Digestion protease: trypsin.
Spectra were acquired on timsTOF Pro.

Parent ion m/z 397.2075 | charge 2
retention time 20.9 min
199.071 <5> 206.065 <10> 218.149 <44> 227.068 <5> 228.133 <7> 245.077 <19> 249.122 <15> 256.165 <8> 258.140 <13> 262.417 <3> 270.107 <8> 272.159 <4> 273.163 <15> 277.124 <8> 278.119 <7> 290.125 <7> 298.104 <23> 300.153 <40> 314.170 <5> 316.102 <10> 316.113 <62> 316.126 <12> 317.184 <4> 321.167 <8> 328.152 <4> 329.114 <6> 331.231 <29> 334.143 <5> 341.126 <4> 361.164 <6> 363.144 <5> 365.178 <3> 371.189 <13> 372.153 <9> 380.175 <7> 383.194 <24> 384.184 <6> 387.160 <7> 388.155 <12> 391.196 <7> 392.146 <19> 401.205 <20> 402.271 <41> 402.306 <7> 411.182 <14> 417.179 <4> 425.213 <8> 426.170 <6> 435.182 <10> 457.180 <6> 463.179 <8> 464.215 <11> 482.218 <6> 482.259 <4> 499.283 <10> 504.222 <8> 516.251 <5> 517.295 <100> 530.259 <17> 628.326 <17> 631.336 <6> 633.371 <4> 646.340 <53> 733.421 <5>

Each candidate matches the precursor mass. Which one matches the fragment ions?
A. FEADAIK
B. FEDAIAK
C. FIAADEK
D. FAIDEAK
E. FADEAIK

It's B: FEDAIAK.

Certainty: high, 99%
Identified fragments: 218.15 y2; 249.12 a2; 256.17 internal AIA; 298.10 internal EDA-H2O; 300.15 internal DAI; 316.11 internal EDA; 331.23 y3; 371.19 internal DAIA; 392.15 b3; 402.27 y4; 463.18 b4; 499.28 y5-H2O; 517.30 y5; 628.33 y6-H2O; 646.34 y6